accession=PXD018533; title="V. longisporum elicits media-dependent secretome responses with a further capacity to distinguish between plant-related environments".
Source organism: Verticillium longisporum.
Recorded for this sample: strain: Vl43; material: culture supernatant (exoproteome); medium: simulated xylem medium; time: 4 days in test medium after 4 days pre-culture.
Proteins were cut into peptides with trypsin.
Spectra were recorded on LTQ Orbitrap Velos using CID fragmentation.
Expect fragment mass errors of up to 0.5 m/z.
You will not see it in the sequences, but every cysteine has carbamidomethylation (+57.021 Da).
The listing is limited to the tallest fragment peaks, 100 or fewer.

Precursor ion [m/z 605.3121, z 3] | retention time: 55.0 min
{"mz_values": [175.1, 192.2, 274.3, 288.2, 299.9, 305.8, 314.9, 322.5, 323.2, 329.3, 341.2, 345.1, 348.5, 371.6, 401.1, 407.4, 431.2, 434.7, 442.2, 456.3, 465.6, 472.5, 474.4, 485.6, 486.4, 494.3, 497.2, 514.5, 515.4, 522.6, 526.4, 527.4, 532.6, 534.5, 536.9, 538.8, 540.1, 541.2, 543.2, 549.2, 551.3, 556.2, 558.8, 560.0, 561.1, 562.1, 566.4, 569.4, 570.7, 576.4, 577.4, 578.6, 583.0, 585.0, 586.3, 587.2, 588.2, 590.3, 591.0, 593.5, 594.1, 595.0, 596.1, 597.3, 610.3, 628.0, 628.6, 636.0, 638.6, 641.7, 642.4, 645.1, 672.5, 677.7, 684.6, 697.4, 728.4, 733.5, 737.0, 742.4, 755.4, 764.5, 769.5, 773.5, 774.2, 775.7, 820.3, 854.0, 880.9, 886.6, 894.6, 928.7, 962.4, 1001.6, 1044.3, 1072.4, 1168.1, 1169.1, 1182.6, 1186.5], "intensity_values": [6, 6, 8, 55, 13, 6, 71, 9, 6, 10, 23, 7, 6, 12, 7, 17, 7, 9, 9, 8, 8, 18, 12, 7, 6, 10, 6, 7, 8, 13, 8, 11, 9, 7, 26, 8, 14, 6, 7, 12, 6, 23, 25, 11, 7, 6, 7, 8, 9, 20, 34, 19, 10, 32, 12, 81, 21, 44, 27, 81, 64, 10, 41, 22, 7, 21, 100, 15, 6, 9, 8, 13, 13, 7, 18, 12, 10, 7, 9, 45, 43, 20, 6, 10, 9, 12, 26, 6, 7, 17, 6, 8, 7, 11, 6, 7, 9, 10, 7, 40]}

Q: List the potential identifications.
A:
- LPFQWTIDANPQDIR, probability 0.99

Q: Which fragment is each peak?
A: y_5 = 628.6; y_5 2+ = 314.9; b_10 2+ = 594.1; y_2 = 288.2; y_6 = 742.4; b_10 = 1186.5; b_10-H2O 2+ = 585.0; b_14 2+ = 820.3; b_9 2+ = 536.9; b_7 = 886.6; y_7 2+ = 407.4; b_5 = 672.5; b_12-H2O 2+ = 697.4; b_8 = 1001.6; b_6 = 773.5; y_8 = 928.7; b_9 = 1072.4; y_5-H2O = 610.3; y_1 = 175.1

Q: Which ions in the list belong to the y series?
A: y1, y2, y5, y6, y7 and y8.

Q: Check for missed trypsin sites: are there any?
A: Zero.

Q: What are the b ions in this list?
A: b5, b6, b7, b8, b9, b10 and b14.

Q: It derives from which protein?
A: Peptidase M6-like domain-containing protein (BN1708_013036, A0A0G4LGP9), residues 346 to 360 (not unique: other genes encoding it, 4).